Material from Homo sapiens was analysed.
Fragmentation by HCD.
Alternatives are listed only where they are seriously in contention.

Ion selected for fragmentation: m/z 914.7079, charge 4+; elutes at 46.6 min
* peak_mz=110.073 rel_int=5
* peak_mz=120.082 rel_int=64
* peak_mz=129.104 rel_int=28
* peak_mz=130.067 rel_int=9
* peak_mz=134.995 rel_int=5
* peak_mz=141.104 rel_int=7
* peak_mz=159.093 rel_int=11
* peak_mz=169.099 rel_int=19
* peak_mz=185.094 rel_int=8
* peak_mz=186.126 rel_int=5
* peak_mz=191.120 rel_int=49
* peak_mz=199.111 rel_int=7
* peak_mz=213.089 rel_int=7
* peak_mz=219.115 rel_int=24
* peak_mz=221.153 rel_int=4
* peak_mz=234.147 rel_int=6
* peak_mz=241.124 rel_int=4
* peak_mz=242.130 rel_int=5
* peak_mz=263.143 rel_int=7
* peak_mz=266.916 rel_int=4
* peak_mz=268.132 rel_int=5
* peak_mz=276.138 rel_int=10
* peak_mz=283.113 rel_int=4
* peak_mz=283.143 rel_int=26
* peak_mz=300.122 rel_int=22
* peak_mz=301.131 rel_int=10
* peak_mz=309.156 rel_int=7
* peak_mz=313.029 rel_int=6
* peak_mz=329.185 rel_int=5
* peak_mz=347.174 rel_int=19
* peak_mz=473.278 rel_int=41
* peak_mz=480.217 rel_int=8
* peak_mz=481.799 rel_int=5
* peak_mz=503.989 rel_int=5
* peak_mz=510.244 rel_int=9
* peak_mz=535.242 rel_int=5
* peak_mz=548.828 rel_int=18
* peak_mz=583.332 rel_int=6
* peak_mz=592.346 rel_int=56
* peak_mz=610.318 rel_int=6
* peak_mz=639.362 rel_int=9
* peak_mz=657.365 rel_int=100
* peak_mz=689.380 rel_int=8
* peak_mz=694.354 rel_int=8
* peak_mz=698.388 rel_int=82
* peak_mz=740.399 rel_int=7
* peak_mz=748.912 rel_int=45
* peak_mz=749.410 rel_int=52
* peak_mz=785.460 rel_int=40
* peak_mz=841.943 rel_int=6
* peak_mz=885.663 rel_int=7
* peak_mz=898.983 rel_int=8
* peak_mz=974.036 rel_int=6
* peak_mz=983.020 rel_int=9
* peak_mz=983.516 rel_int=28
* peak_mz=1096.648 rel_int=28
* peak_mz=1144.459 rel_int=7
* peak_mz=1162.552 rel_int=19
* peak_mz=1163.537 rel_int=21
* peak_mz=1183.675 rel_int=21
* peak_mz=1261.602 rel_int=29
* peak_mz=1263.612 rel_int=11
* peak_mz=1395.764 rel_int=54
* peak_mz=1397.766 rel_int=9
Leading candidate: [Carbamyl]-VKAFQYVETHGEVC[Carbamidomethyl]PANWTPDSPTIKPSPAASK - highly likely
Formula: C163H247N43O51S
Theoretical neutral mass: 3654.7777 Da
Precursor error: +6.8 ppm
Bonds covered: 11 of 32
Source protein: Thioredoxin-dependent peroxide reductase, mitochondrial (PRDX3, P30048)
Residues: 216-248
Organism: Homo sapiens
Neutral mass: 3654.802 Da
Order not fixed by the main ion series: V1-C14, P15-A16, P20-D21, P23-I25, P27-S28, P29-A31, S32-K33
Peak assignments:
* peak_mz=110.073 rel_int=5 id=Imm-H
* peak_mz=120.082 rel_int=64 id=Imm-F
* peak_mz=129.104 rel_int=28 id=y1-H2O
* peak_mz=130.067 rel_int=9 id=?
* peak_mz=134.995 rel_int=5 id=?
* peak_mz=141.104 rel_int=7 id=internal-PA-CO
* peak_mz=159.093 rel_int=11 id=Imm-W
* peak_mz=169.099 rel_int=19 id=internal-PA
* peak_mz=185.094 rel_int=8 id=internal-SP
* peak_mz=186.126 rel_int=5 id=?
* peak_mz=191.120 rel_int=49 id=internal-AF-CO
* peak_mz=199.111 rel_int=7 id=internal-TP
* peak_mz=213.089 rel_int=7 id=internal-PD
* peak_mz=219.115 rel_int=24 id=internal-AF
* peak_mz=221.153 rel_int=4 id=?
* peak_mz=234.147 rel_int=6 id=y2
* peak_mz=241.124 rel_int=4 id=?
* peak_mz=242.130 rel_int=5 id=?
* peak_mz=263.143 rel_int=7 id=internal-YV
* peak_mz=266.916 rel_int=4 id=?
* peak_mz=268.132 rel_int=5 id=?
* peak_mz=276.138 rel_int=10 id=internal-FQ
* peak_mz=283.113 rel_int=4 id=?
* peak_mz=283.143 rel_int=26 id=internal-PAN
* peak_mz=300.122 rel_int=22 id=internal-PDS
* peak_mz=301.131 rel_int=10 id=internal-NW
* peak_mz=309.156 rel_int=7 id=?
* peak_mz=313.029 rel_int=6 id=?
* peak_mz=329.185 rel_int=5 id=y7(2+)
* peak_mz=347.174 rel_int=19 id=internal-AFQ
* peak_mz=473.278 rel_int=41 id=y5
* peak_mz=480.217 rel_int=8 id=?
* peak_mz=481.799 rel_int=5 id=?
* peak_mz=503.989 rel_int=5 id=?
* peak_mz=510.244 rel_int=9 id=internal-AFQY
* peak_mz=535.242 rel_int=5 id=?
* peak_mz=548.828 rel_int=18 id=y11(2+)
* peak_mz=583.332 rel_int=6 id=y12-H2O(2+)
* peak_mz=592.346 rel_int=56 id=y12(2+)
* peak_mz=610.318 rel_int=6 id=?
* peak_mz=639.362 rel_int=9 id=?
* peak_mz=657.365 rel_int=100 id=y7
* peak_mz=689.380 rel_int=8 id=y14-H2O(2+)
* peak_mz=694.354 rel_int=8 id=?
* peak_mz=698.388 rel_int=82 id=y14(2+)
* peak_mz=740.399 rel_int=7 id=y15-NH3(2+)
* peak_mz=748.912 rel_int=45 id=y15(2+)
* peak_mz=749.410 rel_int=52 id=y15(2+) M+1
* peak_mz=785.460 rel_int=40 id=y8
* peak_mz=841.943 rel_int=6 id=y16(2+)
* peak_mz=885.663 rel_int=7 id=?
* peak_mz=898.983 rel_int=8 id=y17(2+)
* peak_mz=974.036 rel_int=6 id=?
* peak_mz=983.020 rel_int=9 id=y19(2+)
* peak_mz=983.516 rel_int=28 id=?
* peak_mz=1096.648 rel_int=28 id=y11
* peak_mz=1144.459 rel_int=7 id=?
* peak_mz=1162.552 rel_int=19 id=?
* peak_mz=1163.537 rel_int=21 id=?
* peak_mz=1183.675 rel_int=21 id=y12
* peak_mz=1261.602 rel_int=29 id=?
* peak_mz=1263.612 rel_int=11 id=?
* peak_mz=1395.764 rel_int=54 id=y14
* peak_mz=1397.766 rel_int=9 id=?